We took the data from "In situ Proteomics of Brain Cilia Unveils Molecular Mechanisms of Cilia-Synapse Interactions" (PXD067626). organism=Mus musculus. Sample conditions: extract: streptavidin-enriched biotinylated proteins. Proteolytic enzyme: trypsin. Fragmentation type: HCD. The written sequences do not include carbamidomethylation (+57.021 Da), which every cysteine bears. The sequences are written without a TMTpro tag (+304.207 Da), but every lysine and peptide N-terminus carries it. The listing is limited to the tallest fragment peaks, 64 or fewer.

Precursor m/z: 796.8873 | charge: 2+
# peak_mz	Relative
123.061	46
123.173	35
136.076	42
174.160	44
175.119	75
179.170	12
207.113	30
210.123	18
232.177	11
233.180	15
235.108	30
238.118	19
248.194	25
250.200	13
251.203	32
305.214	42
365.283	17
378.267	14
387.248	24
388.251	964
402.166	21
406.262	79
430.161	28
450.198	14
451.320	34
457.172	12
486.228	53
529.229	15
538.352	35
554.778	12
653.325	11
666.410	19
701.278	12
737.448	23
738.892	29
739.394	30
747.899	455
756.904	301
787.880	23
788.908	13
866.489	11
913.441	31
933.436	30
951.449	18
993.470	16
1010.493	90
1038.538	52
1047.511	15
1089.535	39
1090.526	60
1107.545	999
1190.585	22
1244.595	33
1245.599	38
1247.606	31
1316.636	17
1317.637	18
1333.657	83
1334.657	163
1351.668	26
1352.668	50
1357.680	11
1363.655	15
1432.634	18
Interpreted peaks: y(1) +R = 175.12, y(5) = 653.33, y(7) +PY = 913.44, y(8) +P = 1010.49, y(9) +P = 1107.55, b(1) +T(ph) = 486.23, y(3)-NH3 = 450.20, y(8)-NH3 = 993.47, y(9)-H2O = 1089.54, y(9)-NH3 = 1090.53, precursor-H3PO4^2+ = 747.90, precursor-H2O^2+ = 787.88, Y immonium = 136.08, tag ion = 305.21
Peptide call: T(ph)PPPYSVYER
Certainty: 0.99
Molecular formula: C64[13C]7H107N14[15N]2O23P
Calculated mass: 1591.7608 Da
Matched intensity: 42%
Bond coverage: 5 of 9
From protein: Dedicator of cytokinesis protein 4 (Dock4, P59764)
Order not fixed by the main ion series: P4-Y5, S6-E9